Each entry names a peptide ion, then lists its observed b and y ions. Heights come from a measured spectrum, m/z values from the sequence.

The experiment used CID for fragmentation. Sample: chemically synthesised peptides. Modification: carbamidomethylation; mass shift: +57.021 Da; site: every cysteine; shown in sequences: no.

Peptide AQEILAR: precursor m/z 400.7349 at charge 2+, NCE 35
175.119 3 y1
200.103 37 b2
246.156 9 y2
329.146 16 b3
359.240 14 y3
365.216 5 y6++
442.230 7 b4
472.324 23 y4
555.314 5 b5
601.367 100 y5
626.351 2 b6

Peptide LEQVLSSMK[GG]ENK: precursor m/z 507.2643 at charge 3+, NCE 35
243.134 24 b2
261.156 6 y2
316.672 2 y4++
371.193 9 b3
382.192 4 y5++
390.198 6 y3
425.708 6 y6++
469.224 35 y7++
470.261 13 b4
525.766 8 y8++
565.797 6 b9++
575.300 20 y9++
583.345 7 b5
630.319 73 b10++
632.336 14 y4
639.330 100 y10++
670.377 5 b6
687.340 8 b11++
703.851 32 y11++
757.409 2 b7
763.377 3 y5
850.409 4 y6
937.441 6 y7
1050.525 3 y8

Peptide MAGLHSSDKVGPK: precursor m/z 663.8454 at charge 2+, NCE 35
203.085 5 b2
244.166 8 y2
260.106 21 b3
301.187 19 y3
373.190 6 b4
400.255 10 y4
409.224 6 y8++
477.754 48 y9++
510.249 44 b5
528.350 44 y5
534.296 11 y10++
542.266 3 b11++
562.807 62 y11++
590.793 6 b12++
597.281 17 b6
598.325 35 y12++
643.377 10 y6
730.409 30 y7
799.340 43 b8
817.441 100 y8
927.435 10 b9
954.500 79 y9
1026.504 10 b10
1067.584 2 y10
1083.525 14 b11
1124.606 5 y11

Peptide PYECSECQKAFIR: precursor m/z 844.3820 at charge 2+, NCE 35
261.123 12 b2
288.203 13 y2
381.735 3 y6++
390.166 26 b3
435.271 62 y3
461.750 3 y7++
506.309 99 y4
550.197 26 b4
569.787 8 y9++
591.731 3 b9++
627.250 7 b10++
634.404 50 y5
637.229 11 b5
649.803 38 y10++
700.784 11 b11++
714.324 100 y11++
757.326 1 b12++
762.462 42 y6
766.271 25 b6
795.856 87 y12++
922.493 72 y7
926.302 16 b7
1051.535 43 y8
1054.360 11 b8
1138.567 88 y9
1182.455 30 b9
1253.493 37 b10
1298.598 64 y10
1400.561 16 b11
1427.641 28 y11
1513.645 33 b12
1590.704 4 y12

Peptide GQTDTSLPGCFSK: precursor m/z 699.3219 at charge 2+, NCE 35
234.145 9 y2
287.135 19 b3
381.213 35 y3
402.162 16 b4
503.210 37 b5
541.244 35 y4
556.258 2 y10++
590.242 42 b6
598.265 65 y5
606.782 35 y11++
670.811 33 y12++
695.318 28 y6
800.378 12 b8
808.402 93 y7
857.400 5 b9
895.434 93 y8
996.482 60 y9
1017.431 28 b10
1111.509 63 y10
1164.499 23 b11
1212.557 100 y11
1251.531 12 b12

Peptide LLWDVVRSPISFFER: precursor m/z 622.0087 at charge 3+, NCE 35
227.175 4 b2
413.255 1 b3
441.763 2 b7++
448.237 2 y7++
451.230 2 y3
485.279 1 b8++
528.282 1 b4
533.806 1 b9++
569.804 5 y9++
590.348 4 b10++
598.298 2 y4
633.864 2 b11++
668.872 7 y11++
685.330 6 y5
726.419 17 b6
819.425 100 y13++
875.967 3 y14++
895.467 2 y7
969.552 2 b8
982.499 2 y8

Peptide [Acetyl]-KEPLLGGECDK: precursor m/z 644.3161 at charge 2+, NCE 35
262.140 1 y2
300.155 22 b2
397.208 1 b3
422.170 6 y3
446.216 1 y8++
494.742 9 y9++
510.292 4 b4
551.213 2 y4
559.263 4 y10++
608.234 12 y5
623.376 17 b5
665.256 57 y6
680.398 2 b6
778.340 21 y7
866.462 3 b8
891.424 5 y8
988.477 100 y9
1026.492 1 b9
1117.519 15 y10
1141.519 6 b10

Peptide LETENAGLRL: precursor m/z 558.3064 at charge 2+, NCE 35
243.134 40 b2
288.203 24 y2
344.182 6 b3
401.287 7 y3
437.243 21 y8++
458.309 41 y4
473.224 11 b4
492.759 100 b9++
501.764 15 y9++
529.346 23 y5
587.267 3 b5
643.389 23 y6
658.304 9 b6
715.326 2 b7
772.431 15 y7
828.410 7 b8
873.479 84 y8
984.511 6 b9
1002.521 4 y9